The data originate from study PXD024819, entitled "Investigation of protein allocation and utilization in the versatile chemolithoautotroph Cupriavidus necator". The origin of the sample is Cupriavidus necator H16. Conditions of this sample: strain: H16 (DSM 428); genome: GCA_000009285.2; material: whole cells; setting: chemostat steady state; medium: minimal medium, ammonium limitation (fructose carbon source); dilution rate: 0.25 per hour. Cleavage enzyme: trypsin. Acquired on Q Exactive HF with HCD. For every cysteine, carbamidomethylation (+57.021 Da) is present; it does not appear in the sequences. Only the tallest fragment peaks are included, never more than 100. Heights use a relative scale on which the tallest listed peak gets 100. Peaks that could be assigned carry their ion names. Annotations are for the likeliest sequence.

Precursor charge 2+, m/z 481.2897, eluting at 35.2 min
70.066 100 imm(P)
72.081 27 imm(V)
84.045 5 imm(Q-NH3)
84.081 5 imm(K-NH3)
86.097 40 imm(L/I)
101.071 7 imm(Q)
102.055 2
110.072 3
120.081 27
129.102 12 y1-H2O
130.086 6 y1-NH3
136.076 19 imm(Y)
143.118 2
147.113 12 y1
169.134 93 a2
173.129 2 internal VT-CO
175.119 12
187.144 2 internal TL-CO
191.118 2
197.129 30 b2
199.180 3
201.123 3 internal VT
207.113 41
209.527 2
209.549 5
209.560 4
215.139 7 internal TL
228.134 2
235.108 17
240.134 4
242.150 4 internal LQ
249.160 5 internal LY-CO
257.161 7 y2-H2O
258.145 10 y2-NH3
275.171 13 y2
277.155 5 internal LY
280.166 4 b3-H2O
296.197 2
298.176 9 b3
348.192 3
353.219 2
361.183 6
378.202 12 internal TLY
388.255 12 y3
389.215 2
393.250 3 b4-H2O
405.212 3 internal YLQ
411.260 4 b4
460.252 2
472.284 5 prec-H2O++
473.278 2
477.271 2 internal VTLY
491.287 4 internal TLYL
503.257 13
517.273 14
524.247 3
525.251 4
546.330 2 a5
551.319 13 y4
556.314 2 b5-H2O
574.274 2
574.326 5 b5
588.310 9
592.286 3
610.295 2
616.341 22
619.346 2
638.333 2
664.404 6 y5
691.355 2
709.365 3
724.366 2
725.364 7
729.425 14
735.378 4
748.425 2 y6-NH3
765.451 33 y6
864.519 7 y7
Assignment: PVTLYLQK (very likely, 90%)
Chemical formula: C46H76N10O12; Theoretical neutral mass: 960.5644 Da; Matched intensity: 68%; Bonds covered: 7 of 7; Residues whose order the peaks leave open: none